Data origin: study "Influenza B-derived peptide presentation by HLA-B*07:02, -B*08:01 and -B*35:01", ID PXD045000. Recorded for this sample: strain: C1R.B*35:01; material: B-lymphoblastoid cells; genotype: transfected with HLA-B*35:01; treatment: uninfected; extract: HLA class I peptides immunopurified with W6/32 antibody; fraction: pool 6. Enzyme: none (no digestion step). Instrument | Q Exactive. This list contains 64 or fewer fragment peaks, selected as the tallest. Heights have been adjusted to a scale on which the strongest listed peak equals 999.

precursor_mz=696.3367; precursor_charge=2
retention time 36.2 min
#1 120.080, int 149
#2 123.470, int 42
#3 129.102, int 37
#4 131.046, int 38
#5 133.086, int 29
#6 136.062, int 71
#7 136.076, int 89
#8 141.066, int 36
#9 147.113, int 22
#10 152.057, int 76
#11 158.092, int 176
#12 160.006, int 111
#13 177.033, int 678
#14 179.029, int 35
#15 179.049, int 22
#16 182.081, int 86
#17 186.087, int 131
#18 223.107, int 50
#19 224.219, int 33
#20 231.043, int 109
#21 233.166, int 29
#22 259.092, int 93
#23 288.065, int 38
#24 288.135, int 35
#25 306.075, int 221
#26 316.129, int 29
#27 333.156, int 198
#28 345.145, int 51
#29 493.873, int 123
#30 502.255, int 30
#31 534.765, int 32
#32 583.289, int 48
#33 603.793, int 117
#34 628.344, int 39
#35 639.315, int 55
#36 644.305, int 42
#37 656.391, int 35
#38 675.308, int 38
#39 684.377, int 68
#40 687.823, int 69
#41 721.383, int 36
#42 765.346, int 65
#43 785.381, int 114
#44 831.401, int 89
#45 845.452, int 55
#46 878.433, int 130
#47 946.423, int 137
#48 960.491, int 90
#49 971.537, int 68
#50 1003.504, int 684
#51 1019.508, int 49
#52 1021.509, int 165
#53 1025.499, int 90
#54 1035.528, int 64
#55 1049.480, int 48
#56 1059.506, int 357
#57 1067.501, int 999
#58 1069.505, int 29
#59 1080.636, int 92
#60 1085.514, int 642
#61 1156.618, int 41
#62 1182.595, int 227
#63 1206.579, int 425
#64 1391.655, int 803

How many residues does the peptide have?
11 residues.

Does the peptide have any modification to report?
No, there is none to report.

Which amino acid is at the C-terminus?
Residue: tyrosine (Y).

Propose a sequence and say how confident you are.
{"NAFIDRKDSYY": 0.99}

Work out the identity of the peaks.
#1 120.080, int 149 imm. F
#2 123.470, int 42 ?
#3 129.102, int 37 ?
#4 131.046, int 38 ?
#5 133.086, int 29 ?
#6 136.062, int 71 ?
#7 136.076, int 89 imm. Y
#8 141.066, int 36 ?
#9 147.113, int 22 ?
#10 152.057, int 76 ?
#11 158.092, int 176 a2
#12 160.006, int 111 ?
#13 177.033, int 678 ?
#14 179.029, int 35 ?
#15 179.049, int 22 ?
#16 182.081, int 86 y1
#17 186.087, int 131 b2
#18 223.107, int 50 ?
#19 224.219, int 33 ?
#20 231.043, int 109 ?
#21 233.166, int 29 ?
#22 259.092, int 93 ?
#23 288.065, int 38 ?
#24 288.135, int 35 ?
#25 306.075, int 221 ?
#26 316.129, int 29 b3-NH3
#27 333.156, int 198 b3
#28 345.145, int 51 y2
#29 493.873, int 123 ?
#30 502.255, int 30 ?
#31 534.765, int 32 ?
#32 583.289, int 48 ?
#33 603.793, int 117 y9(2+)
#34 628.344, int 39 ?
#35 639.315, int 55 y10(2+)
#36 644.305, int 42 ?
#37 656.391, int 35 ?
#38 675.308, int 38 ?
#39 684.377, int 68 ?
#40 687.823, int 69 prec-NH3(2+)
#41 721.383, int 36 ?
#42 765.346, int 65 ?
#43 785.381, int 114 ?
#44 831.401, int 89 y6
#45 845.452, int 55 ?
#46 878.433, int 130 ?
#47 946.423, int 137 y7
#48 960.491, int 90 b8
#49 971.537, int 68 ?
#50 1003.504, int 684 ?
#51 1019.508, int 49 ?
#52 1021.509, int 165 ?
#53 1025.499, int 90 ?
#54 1035.528, int 64 ?
#55 1049.480, int 48 ?
#56 1059.506, int 357 y8
#57 1067.501, int 999 ?
#58 1069.505, int 29 ?
#59 1080.636, int 92 ?
#60 1085.514, int 642 ?
#61 1156.618, int 41 ?
#62 1182.595, int 227 ?
#63 1206.579, int 425 y9
#64 1391.655, int 803 prec

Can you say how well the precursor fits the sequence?
Error in ppm: +5.1 (calculated m/z 696.3331).

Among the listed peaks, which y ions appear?
y1, y2, y6, y7, y8, y9 and y10.

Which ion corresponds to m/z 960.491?
Ion: b8. m/z: 960.491. Corresponds to the first 8 residues (NAFIDRKD), charge 1+.

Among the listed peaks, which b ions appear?
b2, b3 and b8.